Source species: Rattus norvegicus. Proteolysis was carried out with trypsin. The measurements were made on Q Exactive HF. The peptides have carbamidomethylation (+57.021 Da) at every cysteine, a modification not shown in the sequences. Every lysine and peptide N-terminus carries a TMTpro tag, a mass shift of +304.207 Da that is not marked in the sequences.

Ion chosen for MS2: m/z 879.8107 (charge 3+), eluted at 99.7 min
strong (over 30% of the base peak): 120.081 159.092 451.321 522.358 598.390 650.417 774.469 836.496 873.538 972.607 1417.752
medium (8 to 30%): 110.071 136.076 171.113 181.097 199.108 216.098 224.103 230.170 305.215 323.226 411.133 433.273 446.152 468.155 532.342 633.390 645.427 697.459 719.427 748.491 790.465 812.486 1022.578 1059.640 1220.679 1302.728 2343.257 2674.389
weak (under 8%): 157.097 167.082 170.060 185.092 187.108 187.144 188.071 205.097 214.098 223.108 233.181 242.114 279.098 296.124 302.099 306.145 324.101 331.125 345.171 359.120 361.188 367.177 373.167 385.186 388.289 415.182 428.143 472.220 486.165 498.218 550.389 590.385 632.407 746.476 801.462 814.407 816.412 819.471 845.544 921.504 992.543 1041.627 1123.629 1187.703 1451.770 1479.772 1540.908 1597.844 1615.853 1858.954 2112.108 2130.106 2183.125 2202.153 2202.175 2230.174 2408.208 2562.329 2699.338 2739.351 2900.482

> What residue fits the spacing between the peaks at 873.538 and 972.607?
The step is 99.069; valine (V) has residue mass 99.068 and matches it.

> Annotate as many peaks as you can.
| m/z | ion |
|---|---|
| 451.321 | y1 |
| 522.358 | y2 |
| 650.417 | y3 |
| 836.496 | y4 |
| 1022.578 | y5 |
| 1123.629 | y6 |
| 1220.679 | y7 |
| 433.273 | b1 |
| 532.342 | b2 |
| 645.427 | b3 |
| 774.469 | b4 |
| 873.538 | b5 |
| 972.607 | b6 |
| 1059.640 | b7 |
| 1187.703 | b8 |
| 1302.728 | b9 |
| 1417.752 | b10 |
| 1615.853 | b12 |
| 632.407 | y3-H2O |
| 633.390 | y3-NH3 |
| 819.471 | y4-NH3 |
| 1041.627 | b7-H2O |
| 1597.844 | b12-H2O |
| 746.476 | a4 |
| 845.544 | a5 |
| 171.113 | internal-PT-CO |
| 181.097 | internal-PT-H2O |
| 187.108 | internal-VS |
| 199.108 | internal-PT |
| 216.098 | internal-SQ |
| 331.125 | internal-SQD |
| 345.171 | internal-WW-CO |
| 359.120 | internal-QDD |
| 367.177 | internal-PTW-H2O |
| 373.167 | internal-WW |
| 385.186 | internal-PTW |
| 446.152 | internal-SQDD |
| 159.092 | imm(W) |
| 305.215 | intact tag |

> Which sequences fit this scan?
1) QVLEVVSQDDPTWWQAK - 0.99

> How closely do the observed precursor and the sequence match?
Calc. m/z 879.8105, error +0.3 ppm.

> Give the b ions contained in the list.
b1, b2, b3, b4, b5, b6, b7, b8, b9, b10 and b12.

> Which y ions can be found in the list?
y1, y2, y3, y4, y5, y6 and y7.